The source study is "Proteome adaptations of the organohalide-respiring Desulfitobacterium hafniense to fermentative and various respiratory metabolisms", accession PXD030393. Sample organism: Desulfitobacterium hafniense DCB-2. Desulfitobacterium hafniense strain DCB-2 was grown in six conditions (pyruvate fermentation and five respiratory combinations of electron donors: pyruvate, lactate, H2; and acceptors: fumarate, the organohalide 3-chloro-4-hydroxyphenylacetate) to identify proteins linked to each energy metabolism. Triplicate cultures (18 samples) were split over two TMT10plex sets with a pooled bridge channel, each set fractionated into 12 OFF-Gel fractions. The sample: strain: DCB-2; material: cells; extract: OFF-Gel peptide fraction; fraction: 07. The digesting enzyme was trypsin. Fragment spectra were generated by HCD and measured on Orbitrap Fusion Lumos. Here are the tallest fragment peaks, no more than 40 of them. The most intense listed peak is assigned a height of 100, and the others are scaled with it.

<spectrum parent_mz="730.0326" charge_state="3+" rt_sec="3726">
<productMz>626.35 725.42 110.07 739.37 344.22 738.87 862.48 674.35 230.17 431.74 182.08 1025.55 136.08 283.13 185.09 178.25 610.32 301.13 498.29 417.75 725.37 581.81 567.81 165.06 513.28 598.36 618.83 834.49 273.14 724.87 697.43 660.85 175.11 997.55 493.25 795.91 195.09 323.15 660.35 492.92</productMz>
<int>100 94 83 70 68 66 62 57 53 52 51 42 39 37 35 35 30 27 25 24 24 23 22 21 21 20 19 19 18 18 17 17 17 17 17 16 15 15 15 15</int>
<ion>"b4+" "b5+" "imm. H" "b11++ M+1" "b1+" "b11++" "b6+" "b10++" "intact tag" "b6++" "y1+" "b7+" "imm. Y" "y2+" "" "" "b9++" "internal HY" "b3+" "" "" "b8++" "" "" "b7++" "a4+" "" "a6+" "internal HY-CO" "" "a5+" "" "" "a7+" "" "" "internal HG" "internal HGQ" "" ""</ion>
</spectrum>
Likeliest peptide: (tmt)-NPGQVHYHGQELNTTTY
Certainty: very high
Mods: a TMT 6/10/11-plex tag on the N-terminus
Intensity explained: 79%
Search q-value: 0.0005
Species: Desulfitobacterium hafniense
Measured neutral mass: 2187.076 Da
Specificity: one end was not made by the enzyme
Stretches of unproven order: P2-G3, L12-T15